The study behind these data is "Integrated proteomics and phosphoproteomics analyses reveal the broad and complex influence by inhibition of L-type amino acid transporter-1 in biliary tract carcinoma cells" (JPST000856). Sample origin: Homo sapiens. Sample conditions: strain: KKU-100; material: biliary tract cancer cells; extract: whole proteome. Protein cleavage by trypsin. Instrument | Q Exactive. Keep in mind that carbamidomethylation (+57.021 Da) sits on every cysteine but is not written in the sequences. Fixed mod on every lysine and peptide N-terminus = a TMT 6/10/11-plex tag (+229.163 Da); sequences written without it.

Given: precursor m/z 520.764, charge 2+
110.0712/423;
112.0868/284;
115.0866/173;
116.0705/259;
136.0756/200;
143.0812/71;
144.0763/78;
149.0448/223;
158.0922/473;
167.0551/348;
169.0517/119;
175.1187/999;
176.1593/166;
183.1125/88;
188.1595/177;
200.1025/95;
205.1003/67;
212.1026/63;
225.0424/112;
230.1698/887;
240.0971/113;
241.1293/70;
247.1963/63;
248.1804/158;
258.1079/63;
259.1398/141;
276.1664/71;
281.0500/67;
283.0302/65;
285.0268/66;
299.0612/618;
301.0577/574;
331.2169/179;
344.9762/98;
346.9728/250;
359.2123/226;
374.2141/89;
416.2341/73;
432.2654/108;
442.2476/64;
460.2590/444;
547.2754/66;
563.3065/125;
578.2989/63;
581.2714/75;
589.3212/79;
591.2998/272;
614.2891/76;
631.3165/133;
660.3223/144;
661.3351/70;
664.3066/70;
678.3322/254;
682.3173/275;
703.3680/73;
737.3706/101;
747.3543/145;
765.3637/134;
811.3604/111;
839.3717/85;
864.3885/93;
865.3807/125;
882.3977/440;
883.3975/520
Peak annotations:
175.12  y1 +R
276.17  y2 +T
581.27  y5 +MSS
682.32  y6 +T
359.21  b1 +E
460.26  b2 +T
591.30  b3 +M
678.33  b4 +S
765.36  b5 +S
158.09  y1-NH3
259.14  y2-NH3
664.31  y6-H2O
442.25  b2-H2O
660.32  b4-H2O
747.35  b5-H2O
331.22  a1
432.27  a2
563.31  a3
737.37  a5
112.09  R-NH3 immonium
230.17  intact tag
Possible peptides:
#1 ETMSSTR - secure, 99%
PTMs: only the fixed ones
Chemical formula: C38[13C]4H74N11[15N]O16S
Share of listed intensity explained: 44%
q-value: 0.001
From protein: Receptor-type tyrosine-protein phosphatase mu (PTPRM, P28827)
Position in protein: 775-781
Measured neutral mass: 1039.513 Da